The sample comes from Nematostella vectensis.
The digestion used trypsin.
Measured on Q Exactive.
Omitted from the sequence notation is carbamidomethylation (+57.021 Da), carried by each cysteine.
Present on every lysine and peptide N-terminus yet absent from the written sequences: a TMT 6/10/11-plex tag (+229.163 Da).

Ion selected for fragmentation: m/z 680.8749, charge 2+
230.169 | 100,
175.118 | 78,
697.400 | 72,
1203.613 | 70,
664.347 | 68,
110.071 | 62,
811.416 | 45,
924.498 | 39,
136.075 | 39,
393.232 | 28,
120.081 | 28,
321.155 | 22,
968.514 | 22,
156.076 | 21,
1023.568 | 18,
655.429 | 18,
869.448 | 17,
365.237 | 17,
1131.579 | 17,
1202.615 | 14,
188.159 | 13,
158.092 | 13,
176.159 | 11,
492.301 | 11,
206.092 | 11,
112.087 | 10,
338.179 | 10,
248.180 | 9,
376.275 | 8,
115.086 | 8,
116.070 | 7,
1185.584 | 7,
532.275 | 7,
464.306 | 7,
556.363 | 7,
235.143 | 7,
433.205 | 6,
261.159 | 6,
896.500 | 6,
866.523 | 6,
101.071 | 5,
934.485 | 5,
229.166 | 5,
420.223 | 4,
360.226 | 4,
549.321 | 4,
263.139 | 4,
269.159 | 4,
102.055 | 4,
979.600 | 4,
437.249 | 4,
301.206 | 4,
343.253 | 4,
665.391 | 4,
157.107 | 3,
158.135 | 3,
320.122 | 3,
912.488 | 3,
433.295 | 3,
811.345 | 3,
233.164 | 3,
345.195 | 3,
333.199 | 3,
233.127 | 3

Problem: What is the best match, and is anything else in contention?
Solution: YVGDFLVYR
Assignment confidence: 0.99

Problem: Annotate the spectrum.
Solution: 112.09: R-NH3 immonium, 120.08: F immonium, 136.08: Y immonium, 157.11: y1-H2O, 158.09: y1-NH3, 175.12: y1, 230.17: cleaved tag, 233.16: int. FL-CO, 235.14: int. VY-CO, 261.16: int. FL, 263.14: int. VY, 320.12: int. GDF, 321.16: y2-NH3, 338.18: y2, 360.23: int. FLV, 365.24: a1, 393.23: b1, 420.22: y3-NH3, 433.21: int. GDFL, 437.25: y3, 464.31: a2, 492.30: b2, 549.32: b3, 664.35: b4, 697.40: y5, 811.42: b5, 869.45: y7, 896.50: a6, 924.50: b6, 968.51: y8, 1023.57: b7